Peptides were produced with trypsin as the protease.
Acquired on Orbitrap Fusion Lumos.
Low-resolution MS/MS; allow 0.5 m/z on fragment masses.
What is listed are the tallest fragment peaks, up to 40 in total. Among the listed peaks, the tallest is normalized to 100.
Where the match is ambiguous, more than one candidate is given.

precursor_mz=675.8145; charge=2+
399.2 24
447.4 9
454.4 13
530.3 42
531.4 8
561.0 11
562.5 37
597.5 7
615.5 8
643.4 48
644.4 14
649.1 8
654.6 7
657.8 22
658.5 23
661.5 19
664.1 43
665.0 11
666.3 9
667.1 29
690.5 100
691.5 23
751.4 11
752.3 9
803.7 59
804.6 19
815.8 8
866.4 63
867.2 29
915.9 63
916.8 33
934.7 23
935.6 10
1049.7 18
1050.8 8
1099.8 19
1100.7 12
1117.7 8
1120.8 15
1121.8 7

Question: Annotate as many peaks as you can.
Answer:
447.4 → y4
562.5 → y5
690.5 → y6
803.7 → y7
934.7 → y8
1049.7 → y9
1120.8 → y10
561.0 → y10 2+
661.5 → b6
1117.7 → b10
530.3 → b5-H2O
643.4 → b6-H2O
1099.8 → b10-H2O
667.1 → precursor-H2O 2+
644.4 → b6-H2O isotope
691.5 → y6 isotope
804.6 → y7 isotope
935.6 → y8 isotope
1050.8 → y9 isotope
1100.7 → b10-H2O isotope
1121.8 → y10 isotope

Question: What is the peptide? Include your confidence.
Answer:
  ETADMIQDNVSK, probability 99%

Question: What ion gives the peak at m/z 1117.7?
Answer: That peak, m/z 1117.7, is b10: the first 10 residues (ETADMIQDNV), charge 1+.

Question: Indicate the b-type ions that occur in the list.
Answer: b6 and b10.

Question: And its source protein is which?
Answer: V-type proton ATPase subunit C (SELMODRAFT_111716, D8S9Y0), residues 123 to 134.

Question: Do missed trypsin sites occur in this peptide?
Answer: The peptide contains none.